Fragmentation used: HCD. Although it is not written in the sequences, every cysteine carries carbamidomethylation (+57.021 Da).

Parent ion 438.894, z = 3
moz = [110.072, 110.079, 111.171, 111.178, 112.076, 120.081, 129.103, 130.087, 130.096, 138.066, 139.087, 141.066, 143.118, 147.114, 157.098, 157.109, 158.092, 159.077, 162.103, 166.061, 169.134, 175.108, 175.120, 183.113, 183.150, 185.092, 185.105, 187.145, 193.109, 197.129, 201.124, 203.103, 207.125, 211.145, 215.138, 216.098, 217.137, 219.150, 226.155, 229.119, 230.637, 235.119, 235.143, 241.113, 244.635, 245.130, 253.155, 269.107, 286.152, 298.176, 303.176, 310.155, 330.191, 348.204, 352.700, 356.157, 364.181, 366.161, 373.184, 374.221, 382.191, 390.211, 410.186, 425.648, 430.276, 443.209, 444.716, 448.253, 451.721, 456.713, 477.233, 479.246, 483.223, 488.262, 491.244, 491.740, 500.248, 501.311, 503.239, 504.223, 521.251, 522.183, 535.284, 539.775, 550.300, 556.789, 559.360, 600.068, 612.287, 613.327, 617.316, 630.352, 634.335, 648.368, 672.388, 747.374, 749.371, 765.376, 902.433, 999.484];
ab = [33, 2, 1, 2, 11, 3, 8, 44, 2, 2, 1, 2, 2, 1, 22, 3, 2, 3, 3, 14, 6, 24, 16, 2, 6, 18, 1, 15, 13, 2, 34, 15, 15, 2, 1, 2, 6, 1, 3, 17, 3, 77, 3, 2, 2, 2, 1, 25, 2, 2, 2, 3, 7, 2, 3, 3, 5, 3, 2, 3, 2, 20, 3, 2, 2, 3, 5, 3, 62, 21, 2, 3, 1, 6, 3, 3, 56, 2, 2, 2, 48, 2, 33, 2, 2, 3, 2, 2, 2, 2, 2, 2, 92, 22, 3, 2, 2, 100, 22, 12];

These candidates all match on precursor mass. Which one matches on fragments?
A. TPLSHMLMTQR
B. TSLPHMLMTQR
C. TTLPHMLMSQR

Which one? C, TTLPHMLMSQR. Number of matched b and y ions: 2 for A, 2 for B and 13 for C.

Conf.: secure, 99%
Interpreted peaks:
110.072	Imm-H
157.109	y1-H2O+
158.092	y1-NH3+
175.108	a2+
175.120	y1+
183.150	int LP-CO
185.092	b2-H2O+
187.145	int TL-CO
197.129	int TL-H2O
203.103	b2+
207.125	int PH-CO
211.145	int LP
215.138	int TL
216.098	int SQ
217.137	int ML-CO
235.119	int PH
241.113	int HM-CO
245.130	int ML
269.107	int HM
286.152	y2-NH3+
298.176	b3-H2O+
303.176	y2+
348.204	int LPH
366.161	int PHM
373.184	y3-NH3+
382.191	int HML
390.211	y3+
443.209	y7-NH3++
451.721	y7++
479.246	int LPHM
491.244	y8-H2O++
491.740	y8-NH3++
500.248	y8++
503.239	y4-H2O+
504.223	y4-NH3+
521.251	y4+
550.300	b5+
556.789	y9++
634.335	y5+
765.376	y6+
902.433	y7+
999.484	y8+